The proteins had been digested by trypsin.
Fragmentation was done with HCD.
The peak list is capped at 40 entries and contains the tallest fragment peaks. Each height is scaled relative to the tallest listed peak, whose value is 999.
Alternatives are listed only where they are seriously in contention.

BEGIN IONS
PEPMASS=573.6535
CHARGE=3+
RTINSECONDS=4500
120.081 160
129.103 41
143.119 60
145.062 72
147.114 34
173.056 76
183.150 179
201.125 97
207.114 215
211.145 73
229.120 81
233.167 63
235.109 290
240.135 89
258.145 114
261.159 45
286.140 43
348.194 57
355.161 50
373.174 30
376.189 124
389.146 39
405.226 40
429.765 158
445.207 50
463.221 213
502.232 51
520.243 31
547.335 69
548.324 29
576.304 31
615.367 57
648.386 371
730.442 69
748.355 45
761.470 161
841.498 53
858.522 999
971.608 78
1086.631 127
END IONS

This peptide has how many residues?
Number of residues: 15.

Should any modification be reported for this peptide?
Yes, specifically deamidation on N1.

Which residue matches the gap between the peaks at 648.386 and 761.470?
With a residue mass of 113.084, leucine or isoleucine (L/I) matches the gap of 113.084.

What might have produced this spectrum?
N[+0.9840]GISFIDIPITFRPK, 0.98

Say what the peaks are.
858.522 = y7; 648.386 = y5; 235.109 = internal SF; 207.114 = internal SF-CO; 463.221 = internal SFID; 183.150 = internal IP-CO; 761.470 = y6; 120.081 = immonium F; 429.765 = y7²⁺; 1086.631 = y9; 376.189 = internal FID; 258.145 = a3; 201.125 = internal IS; 229.120 = internal ID; 971.608 = y8; 173.056 = b2; 211.145 = internal IP; 145.062 = a2; 547.335 = y4; 233.167 = internal FI-CO; 615.367 = internal PITFR; 348.194 = internal ISF; 841.498 = y7-NH3; 502.232 = b5-H2O; 355.161 = b4-H2O; 748.355 = b7; 261.159 = internal FI; 286.140 = b3; 129.103 = y1-H2O; 405.226 = internal TFR; 147.114 = y1; 520.243 = b5; 373.174 = b4

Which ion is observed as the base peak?
The ion observed at m/z 858.522 is y7. It represents the last 7 residues (PITFRPK), charge 1+.

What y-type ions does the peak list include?
y1, y4, y5, y6, y7, y8 and y9.